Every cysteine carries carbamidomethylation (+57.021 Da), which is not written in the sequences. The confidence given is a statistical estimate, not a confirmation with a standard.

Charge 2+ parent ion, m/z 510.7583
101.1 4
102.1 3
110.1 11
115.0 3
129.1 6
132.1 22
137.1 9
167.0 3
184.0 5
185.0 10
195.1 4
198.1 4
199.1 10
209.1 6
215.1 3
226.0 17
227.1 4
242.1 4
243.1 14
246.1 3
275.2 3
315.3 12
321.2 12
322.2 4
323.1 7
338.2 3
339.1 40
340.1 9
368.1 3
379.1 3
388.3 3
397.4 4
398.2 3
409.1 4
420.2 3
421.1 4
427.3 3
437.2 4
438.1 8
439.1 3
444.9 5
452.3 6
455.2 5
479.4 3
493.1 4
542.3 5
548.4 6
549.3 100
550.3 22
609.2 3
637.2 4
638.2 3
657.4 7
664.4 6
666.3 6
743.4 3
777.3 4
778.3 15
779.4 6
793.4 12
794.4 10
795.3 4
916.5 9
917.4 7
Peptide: NQNDPLPGR[+10.0083] (prob. 99%)
Molecular formula: C35[13C]6H67N11[15N]4O15; Calculated monoisotopic mass: 1019.5024 Da; Precursor error: -0.3 ppm; Intensity explained: 48%; Bond coverage: 6 of 8; Protein: Cold shock domain-containing protein E1 (CSDE1, O75534); Protein positions: 278-286
What each peak is: y_1-H2O = 167.0, y_1 = 185.0, a_2 = 215.1, b_2-NH3 = 226.0, y_2 = 242.1, b_2 = 243.1, y_3-H2O = 321.2, y_3 = 339.1, y_4 = 452.3, b_4-NH3 = 455.2, y_5 = 549.3, y_5 13C = 550.3, y_7 = 778.3, b_7 = 779.4

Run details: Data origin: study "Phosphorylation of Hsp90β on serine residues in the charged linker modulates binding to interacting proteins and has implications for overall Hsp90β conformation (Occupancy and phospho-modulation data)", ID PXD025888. Sampled organism(s): Homo sapiens. MS used: Orbitrap Fusion. The fragment scans are low resolution (about ±0.5 m/z).